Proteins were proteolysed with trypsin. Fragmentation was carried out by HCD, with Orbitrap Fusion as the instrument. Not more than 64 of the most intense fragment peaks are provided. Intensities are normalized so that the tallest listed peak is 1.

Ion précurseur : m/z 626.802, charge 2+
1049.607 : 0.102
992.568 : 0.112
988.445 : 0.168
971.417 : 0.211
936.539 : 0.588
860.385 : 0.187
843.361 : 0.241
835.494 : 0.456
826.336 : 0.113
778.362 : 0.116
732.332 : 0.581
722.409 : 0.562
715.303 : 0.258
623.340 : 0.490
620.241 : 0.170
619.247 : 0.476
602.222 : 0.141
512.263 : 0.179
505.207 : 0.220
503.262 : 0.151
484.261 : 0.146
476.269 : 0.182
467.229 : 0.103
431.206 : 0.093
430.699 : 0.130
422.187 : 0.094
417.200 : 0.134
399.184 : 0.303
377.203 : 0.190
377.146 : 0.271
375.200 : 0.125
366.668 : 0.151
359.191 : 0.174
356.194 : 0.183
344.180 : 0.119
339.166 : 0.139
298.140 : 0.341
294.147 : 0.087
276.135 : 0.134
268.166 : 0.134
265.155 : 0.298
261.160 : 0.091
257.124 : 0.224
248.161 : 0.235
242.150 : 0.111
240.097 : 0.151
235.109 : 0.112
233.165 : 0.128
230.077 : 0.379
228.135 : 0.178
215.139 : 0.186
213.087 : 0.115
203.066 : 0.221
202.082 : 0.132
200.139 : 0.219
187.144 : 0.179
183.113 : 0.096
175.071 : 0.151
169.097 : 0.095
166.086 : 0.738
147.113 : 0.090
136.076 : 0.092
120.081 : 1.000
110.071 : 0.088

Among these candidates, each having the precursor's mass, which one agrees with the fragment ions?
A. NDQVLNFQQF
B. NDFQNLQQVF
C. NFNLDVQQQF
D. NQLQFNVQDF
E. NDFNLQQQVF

Answer: B
Series b and y, matched ions: 3 for A, 9 for B, 2 for C, 2 for D and 7 for E.

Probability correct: 99%
Annotated peaks: 120.08 -> immonium F, 166.09 -> y1, 732.33 -> b6, 619.25 -> b5, 230.08 -> b2, 265.16 -> y2, 377.15 -> b3, 715.30 -> b6-NH3, 843.36 -> b7-NH3, 505.21 -> b4, 971.42 -> b8-NH3, 860.39 -> b7, 356.19 -> internal QNL, 988.45 -> b8, 503.26 -> y4-H2O, 602.22 -> b5-NH3, 202.08 -> a2, 375.20 -> y3-H2O